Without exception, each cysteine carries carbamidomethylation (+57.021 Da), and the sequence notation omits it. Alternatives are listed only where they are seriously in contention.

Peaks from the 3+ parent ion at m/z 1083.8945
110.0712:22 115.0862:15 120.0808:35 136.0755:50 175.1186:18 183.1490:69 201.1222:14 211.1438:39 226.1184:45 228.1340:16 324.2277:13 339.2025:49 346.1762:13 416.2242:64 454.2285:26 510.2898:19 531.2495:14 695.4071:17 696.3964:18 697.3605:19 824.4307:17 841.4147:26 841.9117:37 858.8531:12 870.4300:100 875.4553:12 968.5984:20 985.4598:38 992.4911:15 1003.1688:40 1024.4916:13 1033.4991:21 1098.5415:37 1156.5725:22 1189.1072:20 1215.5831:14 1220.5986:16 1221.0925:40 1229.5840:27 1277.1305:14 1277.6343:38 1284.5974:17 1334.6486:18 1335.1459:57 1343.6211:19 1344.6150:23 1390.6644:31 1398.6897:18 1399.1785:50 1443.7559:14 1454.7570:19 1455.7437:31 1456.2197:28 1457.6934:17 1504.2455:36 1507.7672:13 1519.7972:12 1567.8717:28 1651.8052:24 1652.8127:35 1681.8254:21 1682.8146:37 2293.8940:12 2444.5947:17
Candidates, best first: {"VTYPIIADPNKEIIPQLN(+0.98)MIDPIEN(+0.98)GPSR": "good, 85%"}
Mods: deamidation on N18 and deamidation on N25
Precursor mass error: -0.7 ppm
Intensity explained: 39%
Order not fixed by the main ion series: V1-T2, P4-D8, P9-I14, P15-Q16, P22-E24, G26-S28
What each peak is: y8 870.4300 | y4 416.2242 | immonium Y 136.0755 | internal IPQ 339.2025 | y9 985.4598 | y15 1682.8146 | y15++ 841.9117 | y10 1098.5415 | b14 1567.8717 | y11 1229.5840 | internal PQLN(+0.98) 454.2285 | y12 1344.6150 | y21++ 1189.1072 | internal PIIAD 510.2898 | y1 175.1186 | y13 1457.6934 | internal PNKEII 695.4071 | y5 531.2495 | y26++ 1443.7559 | b2 201.1222 | b3-H2O 346.1762 | internal PII 324.2277

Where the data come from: Alkaline extraction (pH 12.5), acid precipitation (pH 4.5), resolubilization at pH 7.2, 3 kDa ultrafiltration; DTT/IAA, S-trap trypsin digestion; nanoLC C18 100-min gradient, Orbitrap Exploris 480 DDA. Experimental condition: organism: Brassica napus; material: rapeseed protein isolate; extract: alkaline extraction, acid precipitation, soluble at pH 7.2, ultrafiltration 3 kDa. Proteolysis: trypsin. Spectra were recorded on Orbitrap Exploris 480 using HCD fragmentation.